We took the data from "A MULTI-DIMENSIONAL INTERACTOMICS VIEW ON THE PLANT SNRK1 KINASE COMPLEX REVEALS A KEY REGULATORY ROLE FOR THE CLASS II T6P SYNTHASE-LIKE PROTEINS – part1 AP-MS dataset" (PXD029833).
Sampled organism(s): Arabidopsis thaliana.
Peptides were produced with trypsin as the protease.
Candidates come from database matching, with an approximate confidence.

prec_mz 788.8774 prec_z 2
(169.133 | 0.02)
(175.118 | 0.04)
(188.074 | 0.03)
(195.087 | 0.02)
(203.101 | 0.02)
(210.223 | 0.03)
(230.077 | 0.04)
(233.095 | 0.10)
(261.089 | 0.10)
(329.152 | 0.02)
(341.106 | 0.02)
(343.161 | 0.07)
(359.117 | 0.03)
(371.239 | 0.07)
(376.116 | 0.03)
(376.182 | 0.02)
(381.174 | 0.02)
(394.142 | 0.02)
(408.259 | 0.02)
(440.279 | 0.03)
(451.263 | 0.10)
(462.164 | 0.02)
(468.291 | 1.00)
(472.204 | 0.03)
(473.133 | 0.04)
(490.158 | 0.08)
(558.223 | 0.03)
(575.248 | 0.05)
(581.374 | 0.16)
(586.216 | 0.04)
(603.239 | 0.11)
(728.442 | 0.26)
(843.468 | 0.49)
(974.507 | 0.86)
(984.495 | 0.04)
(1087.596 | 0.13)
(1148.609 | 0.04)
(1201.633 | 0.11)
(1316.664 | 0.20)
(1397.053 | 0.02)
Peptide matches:
1. MEDNLMDFLPPVR: confident
Modified residues: none
Molecular formula: C69H109N17O21S2
Monoisotopic mass: 1575.7425 Da
Matched intensity: 92%
Bond coverage: 10 of 12
Fragment matches: {"175.118": "y1", "230.077": "int(DN)", "233.095": "a2", "261.089": "b2", "341.106": "int(EDN-H2O)", "343.161": "int(DNL)", "359.117": "int(EDN)", "371.239": "y3", "376.116": "b3", "376.182": "int(DFL)", "394.142": "int(MDF)", "451.263": "y4-NH3", "462.164": "a4", "468.291": "y4", "472.204": "int(EDNL)", "473.133": "b4-NH3", "490.158": "b4", "575.248": "a5", "581.374": "y5", "586.216": "b5-NH3", "603.239": "b5", "728.442": "y6", "843.468": "y7", "974.507": "y8", "1087.596": "y9", "1201.633": "y10", "1316.664": "y11"}